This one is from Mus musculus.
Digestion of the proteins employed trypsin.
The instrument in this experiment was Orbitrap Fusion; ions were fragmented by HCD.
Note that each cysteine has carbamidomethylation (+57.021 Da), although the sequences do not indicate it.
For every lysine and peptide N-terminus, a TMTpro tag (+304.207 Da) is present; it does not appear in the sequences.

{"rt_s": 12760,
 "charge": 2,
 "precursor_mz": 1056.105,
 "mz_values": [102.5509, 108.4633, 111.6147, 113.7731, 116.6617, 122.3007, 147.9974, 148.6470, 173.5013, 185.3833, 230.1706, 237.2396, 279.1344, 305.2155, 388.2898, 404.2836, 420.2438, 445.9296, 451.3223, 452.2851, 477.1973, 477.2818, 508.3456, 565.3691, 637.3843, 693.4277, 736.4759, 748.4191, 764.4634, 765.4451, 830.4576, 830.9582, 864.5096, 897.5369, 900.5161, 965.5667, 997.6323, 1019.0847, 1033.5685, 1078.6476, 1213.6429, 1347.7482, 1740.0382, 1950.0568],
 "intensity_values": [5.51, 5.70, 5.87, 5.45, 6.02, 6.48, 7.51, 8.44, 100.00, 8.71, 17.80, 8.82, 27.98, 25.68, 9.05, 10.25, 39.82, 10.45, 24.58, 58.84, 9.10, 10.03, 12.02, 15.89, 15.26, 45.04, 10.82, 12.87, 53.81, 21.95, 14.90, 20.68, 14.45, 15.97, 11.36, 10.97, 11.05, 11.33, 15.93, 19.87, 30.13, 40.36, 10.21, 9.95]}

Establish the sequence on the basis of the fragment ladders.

The precursor's neutral mass is 2110.195 Da, given m/z 1056.105 and charge 2+.

y ladder, read from the C-terminal end, beginning with water plus a proton (19.018):
y1 451.3223: +432.3045 = K(+304.21)
y2 508.3456: +57.0233 = G
y3 637.3843: +129.0387 = E
y4 765.4451: +128.0608 = Q
y5 864.5096: +99.0645 = V
y6 965.5667: +101.0571 = T
y7 1078.6476: +113.0809 = L/I
y ion 1347.7482: +269.1006 = a stretch of undetermined residues
Gap from the last y ion to MH+: 763.45 = a stretch of undetermined residues

Take a proton (1.007) as the start and read the b series from the N-terminus:
b1 452.2851: +451.2778 = F with the terminal +304.21
b2 565.3691: +113.0840 = L/I
b3 693.4277: +128.0586 = Q
b4 764.4634: +71.0357 = A
b ion 1033.5685: +269.1051 = a stretch of undetermined residues

So far the sequence reads FLQA(269.1051 Da)LTVQEGK, with masses in place of the unread parts. Leu and Ile weigh the same, so both are written L.

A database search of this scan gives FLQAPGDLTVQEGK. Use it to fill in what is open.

269.1051: PGD, 269.101 by calculation
Peptide mass: 2110.192 Da (calculated).

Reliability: 99%
Marked peaks:
305.22 intact tag
451.32 y1
452.29 b1
508.35 y2
565.37 b2
637.38 y3
693.43 b3
748.42 y4-NH3
764.46 b4
765.45 y4
864.51 y5
965.57 y6
1033.57 b7
1078.65 y7
1347.75 y10